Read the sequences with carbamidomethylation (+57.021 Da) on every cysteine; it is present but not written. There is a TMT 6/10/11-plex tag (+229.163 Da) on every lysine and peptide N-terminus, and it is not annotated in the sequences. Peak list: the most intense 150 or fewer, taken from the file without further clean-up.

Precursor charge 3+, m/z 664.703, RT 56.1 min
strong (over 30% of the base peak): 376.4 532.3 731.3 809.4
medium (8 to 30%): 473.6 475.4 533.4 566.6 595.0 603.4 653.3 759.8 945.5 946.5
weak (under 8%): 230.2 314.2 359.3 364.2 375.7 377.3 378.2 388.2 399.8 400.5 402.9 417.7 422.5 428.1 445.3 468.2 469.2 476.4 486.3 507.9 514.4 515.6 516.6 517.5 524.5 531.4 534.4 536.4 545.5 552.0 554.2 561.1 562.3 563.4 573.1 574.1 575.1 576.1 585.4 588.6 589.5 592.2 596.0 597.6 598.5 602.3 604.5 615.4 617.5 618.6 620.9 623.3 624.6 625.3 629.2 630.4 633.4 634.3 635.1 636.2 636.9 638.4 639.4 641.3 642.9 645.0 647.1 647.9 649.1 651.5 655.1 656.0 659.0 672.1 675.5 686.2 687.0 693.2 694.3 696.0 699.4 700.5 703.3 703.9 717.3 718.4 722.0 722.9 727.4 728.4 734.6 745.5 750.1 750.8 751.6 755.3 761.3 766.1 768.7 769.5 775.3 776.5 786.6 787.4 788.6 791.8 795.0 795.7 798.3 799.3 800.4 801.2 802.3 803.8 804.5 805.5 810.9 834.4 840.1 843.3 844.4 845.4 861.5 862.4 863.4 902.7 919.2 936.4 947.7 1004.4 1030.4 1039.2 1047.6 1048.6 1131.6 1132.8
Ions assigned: 376.4 y1, 377.3 y1 iso1, 473.6 b7^2, 475.4 y2, 476.4 y2 iso1, 524.5 y8^2, 532.3 y3, 533.4 y3 iso1, 566.6 b8^2, 595.0 b9^2, 603.4 y4, 604.5 y4 iso1, 633.4 y10^2, 638.4 b10^2, 717.3 y5, 718.4 y5 iso1, 727.4 b5, 728.4 b5 iso1, 731.3 b12^2, 759.8 b13^2, 804.5 y6, 805.5 y6 iso1, 809.4 b14^2, 861.5 y7, 862.4 y7 iso1, 945.5 b7, 946.5 b7 iso1, 1131.6 b8
Ranked matches:
#1 GTPEIAFWGSNAGVK, 0.99
Mods: only the fixed ones; Elemental formula: C86[13C]8H144N20[15N]2O25; Backbone bonds with an ion: 9 of 14; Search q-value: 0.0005

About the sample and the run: The sample was prepared from Homo sapiens. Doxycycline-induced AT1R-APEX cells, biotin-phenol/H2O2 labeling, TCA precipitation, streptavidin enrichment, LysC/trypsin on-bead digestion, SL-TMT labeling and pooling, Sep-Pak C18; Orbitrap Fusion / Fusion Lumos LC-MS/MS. Recorded for this sample: material: cells (streptavidin-enriched proximity-labeled proteins); genotype: doxycycline-inducible AT1R-APEX overexpression; extract: biotin-streptavidin enrichment; method: TMT multiplexed labeling, Orbitrap. The sample was digested using trypsin. Peptide fragmentation: CID. Low-resolution MS/MS; allow 0.5 m/z on fragment masses.